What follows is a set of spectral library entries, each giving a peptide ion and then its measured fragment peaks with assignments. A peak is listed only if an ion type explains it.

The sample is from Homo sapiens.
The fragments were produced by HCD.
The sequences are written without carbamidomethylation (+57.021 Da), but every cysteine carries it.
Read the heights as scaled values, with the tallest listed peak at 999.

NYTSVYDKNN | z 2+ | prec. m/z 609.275
250.119 (999) = a2 | 136.076 (662) = Imm-Y |
261.086 (393) = b2-NH3 | 278.115 (368) = b2 |
653.291 (222) = y5 | 490.226 (167) = y4 |
636.263 (145) = y5-NH3 | 375.197 (134) = y3 |
940.433 (71) = y8 | 407.191 (66) = int YDK |
521.237 (64) = int YDKN | 244.128 (64) = int DK |
361.149 (58) = b3-H2O | 265.118 (54) = int YT |
358.172 (51) = y3-NH3 | 839.375 (49) = y7 |
362.134 (48) = b3-NH3 | 379.166 (38) = b3 |
133.061 (38) = y1
Conf.: 0.99

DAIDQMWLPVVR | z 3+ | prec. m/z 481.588
470.307 (999) = y4 | 159.091 (384) = Imm-W |
159.076 (184) = a2 | 583.390 (166) = y5 |
235.657 (157) = y4++ | 175.118 (150) = y1 |
244.092 (145) = int DQ | 769.470 (119) = y6 |
187.071 (108) = b2 | 674.280 (97) = b6 |
373.253 (94) = y3 | 197.127 (84) = int PV |
357.176 (83) = int IDQ | 169.132 (81) = int PV-CO |
453.279 (72) = y4-NH3 | 104.052 (66) = Imm-M |
201.123 (62) = int ID-CO | 415.181 (49) = b4 |
274.186 (48) = y2 | 229.117 (48) = int ID |
375.131 (47) = int DQM | 543.236 (47) = b5 |
300.154 (46) = b3 | 296.196 (39) = int PVV |
257.160 (39) = y2-NH3 | 900.504 (37) = y7 |
318.126 (32) = int MW | 101.071 (21) = Imm-Q |
657.255 (16) = b6-NH3 | 860.358 (14) = b7
Conf.: 0.99

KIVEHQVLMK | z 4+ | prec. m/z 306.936
368.213 (999) = b6++ | 129.103 (980) = y1-H2O |
278.154 (940) = y2 | 147.113 (628) = y1 |
417.747 (545) = b7++ | 130.087 (320) = y1-NH3 |
607.361 (282) = b5 | 359.700 (280) = b6-NH3++ |
433.733 (186) = y7-H2O++ | 391.239 (181) = y3 |
735.417 (175) = b6 | 242.187 (155) = b2 |
409.234 (142) = b7-NH3++ | 260.144 (110) = y2-H2O |
249.099 (97) = int EH-H2O | 304.184 (93) = b5++ |
494.236 (90) = int VEHQ | 267.109 (73) = int EH |
110.072 (72) = Imm-H | 442.738 (67) = y7++ |
377.157 (60) = int EHQ-H2O | 359.207 (53) = b6-H2O++ |
378.217 (52) = y6++ | 261.126 (51) = y2-NH3 |
590.332 (49) = b5-NH3 | 618.368 (43) = y5 |
395.171 (39) = int EHQ
Conf.: 0.99